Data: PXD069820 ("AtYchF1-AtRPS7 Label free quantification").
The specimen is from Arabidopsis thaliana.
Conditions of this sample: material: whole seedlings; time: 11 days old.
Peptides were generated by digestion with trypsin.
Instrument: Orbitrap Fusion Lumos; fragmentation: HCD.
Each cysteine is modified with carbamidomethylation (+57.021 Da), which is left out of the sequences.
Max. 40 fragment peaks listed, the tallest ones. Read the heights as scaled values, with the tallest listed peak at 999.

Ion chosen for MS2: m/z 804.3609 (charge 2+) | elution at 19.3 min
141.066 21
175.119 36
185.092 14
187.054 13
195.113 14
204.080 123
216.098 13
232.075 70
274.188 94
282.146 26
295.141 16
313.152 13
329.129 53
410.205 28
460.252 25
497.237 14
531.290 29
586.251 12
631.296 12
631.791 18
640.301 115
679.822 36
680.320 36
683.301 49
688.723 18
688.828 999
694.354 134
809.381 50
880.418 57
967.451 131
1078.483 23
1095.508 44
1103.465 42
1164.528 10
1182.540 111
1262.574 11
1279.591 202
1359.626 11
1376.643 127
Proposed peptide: CAPPSQSADYAGEVR
ID confidence: confident, 99%
Molecular formula: C66H102N20O25S | Explained intensity: 95% | Cleavage: one end was not made by the enzyme | Order not fixed by the main ion series: C1-A2, G12-E13
Assignments:
141.066 21 unassigned
175.119 36 y1+
185.092 14 int PS
187.054 13 unassigned
195.113 14 int PP
204.080 123 a2+
216.098 13 int SQ
232.075 70 b2+
274.188 94 y2+
282.146 26 int PPS
295.141 16 int PSQ-H2O
313.152 13 int PSQ
329.129 53 b3+
410.205 28 int PPSQ
460.252 25 y4+
497.237 14 int PPSQS
531.290 29 y5+
586.251 12 int PSQSAD
631.296 12 y12-H2O++
631.791 18 y12-NH3++
640.301 115 y12++
679.822 36 y13-H2O++
680.320 36 y13-NH3++
683.301 49 unassigned
688.723 18 unassigned
688.828 999 y13++
694.354 134 y6+
809.381 50 y7+
880.418 57 y8+
967.451 131 y9+
1078.483 23 y10-NH3+
1095.508 44 y10+
1103.465 42 unassigned
1164.528 10 y11-H2O+
1182.540 111 y11+
1262.574 11 y12-NH3+
1279.591 202 y12+
1359.626 11 y13-NH3+
1376.643 127 y13+